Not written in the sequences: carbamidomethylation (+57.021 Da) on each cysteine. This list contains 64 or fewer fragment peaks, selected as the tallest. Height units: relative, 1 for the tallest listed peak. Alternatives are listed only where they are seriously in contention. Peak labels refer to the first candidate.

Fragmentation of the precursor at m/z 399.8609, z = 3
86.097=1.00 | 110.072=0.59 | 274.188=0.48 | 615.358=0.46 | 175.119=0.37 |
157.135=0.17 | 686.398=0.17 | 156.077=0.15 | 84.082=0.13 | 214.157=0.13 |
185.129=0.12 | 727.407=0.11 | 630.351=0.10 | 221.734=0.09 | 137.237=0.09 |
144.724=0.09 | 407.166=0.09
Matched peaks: 86.097 Imm-L/I | 110.072 Imm-H | 175.119 y1 | 274.188 y2 | 407.166 b4-CH4SO | 630.351 y5 | 727.407 y6
Assignment: M(ox)ADHPNIEVR [probable]
Chemical formula: C49H80N16O17S; Theoretical neutral mass: 1196.5608 Da; Precursor mass error: +0.1 ppm; Bonds covered: 4 of 9; Measured neutral mass: 1196.561 Da; Order not shown by the fragments: M1-H4, N6-E8

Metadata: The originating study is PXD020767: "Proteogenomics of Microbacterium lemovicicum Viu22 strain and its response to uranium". The material is from Microbacterium sp. LEw-1055. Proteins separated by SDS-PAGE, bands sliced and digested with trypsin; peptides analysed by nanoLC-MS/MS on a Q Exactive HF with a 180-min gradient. Conditions of this sample: strain: Viu22. Enzymatic digestion was performed using trypsin. Note that the instrument was Q Exactive HF.